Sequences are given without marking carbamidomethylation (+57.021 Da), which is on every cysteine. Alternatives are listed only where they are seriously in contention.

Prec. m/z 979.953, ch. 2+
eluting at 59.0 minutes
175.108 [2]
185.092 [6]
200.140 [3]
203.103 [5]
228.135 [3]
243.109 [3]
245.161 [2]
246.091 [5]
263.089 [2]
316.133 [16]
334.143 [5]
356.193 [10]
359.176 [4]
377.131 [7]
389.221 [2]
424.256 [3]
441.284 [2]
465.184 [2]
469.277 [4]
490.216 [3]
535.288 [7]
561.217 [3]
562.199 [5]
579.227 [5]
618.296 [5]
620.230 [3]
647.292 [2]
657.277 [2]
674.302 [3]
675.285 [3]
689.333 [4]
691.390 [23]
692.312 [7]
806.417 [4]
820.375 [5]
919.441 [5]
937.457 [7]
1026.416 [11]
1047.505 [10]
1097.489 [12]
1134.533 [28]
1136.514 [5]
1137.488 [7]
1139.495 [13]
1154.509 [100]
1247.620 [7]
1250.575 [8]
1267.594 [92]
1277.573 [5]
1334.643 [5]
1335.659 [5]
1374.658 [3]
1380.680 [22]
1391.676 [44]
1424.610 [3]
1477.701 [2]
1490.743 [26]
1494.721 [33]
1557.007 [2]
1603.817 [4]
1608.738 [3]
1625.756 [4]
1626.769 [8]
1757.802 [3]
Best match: TTMMNIIGCMDRPSFGK, near certain
Explained intensity: 66%
Observed mass: 1957.891 Da
Order not fixed by the main ion series: P13-K17
Ion assignments: 535.288 is y5; 691.390 is y6; 806.417 is y7; 937.457 is y8; 1097.489 is y9; 1154.509 is y10; 1267.594 is y11; 1380.680 is y12; 1494.721 is y13; 1625.756 is y14; 203.103 is b2; 334.143 is b3; 465.184 is b4; 579.227 is b5; 692.312 is b6; 1424.610 is b12; 919.441 is y8-H2O; 1137.488 is y10-NH3; 1250.575 is y11-NH3; 1477.701 is y13-NH3; 1608.738 is y14-NH3; 185.092 is b2-H2O; 316.133 is b3-H2O; 561.217 is b5-H2O; 562.199 is b5-NH3; 674.302 is b6-H2O; 675.285 is b6-NH3; 175.108 is a2; 246.091 is internal MN; 263.089 is internal MM; 359.176 is internal MNI; 377.131 is internal MMN; 490.216 is internal MMNI; 1626.769 is y14 iso1
Likely co-fragmented peptide: LGGQIVGSISGAVMAGGSQNR (2+, m/z 980.01): 228.135 is b3; 356.193 is b4; 469.277 is b5; 618.296 is y6; 689.333 is y7; 820.375 is y8; 1047.505 is y11; 1134.533 is y12; 1247.620 is y13; 1334.643 is y14; 1391.676 is y15; 1490.743 is y16; 1603.817 is y17

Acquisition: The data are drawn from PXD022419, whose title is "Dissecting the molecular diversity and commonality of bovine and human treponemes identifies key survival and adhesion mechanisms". Sample details: organism: Treponema phagedenis; material: cell pellet. Proteolysis was carried out with trypsin. Run on Q Exactive.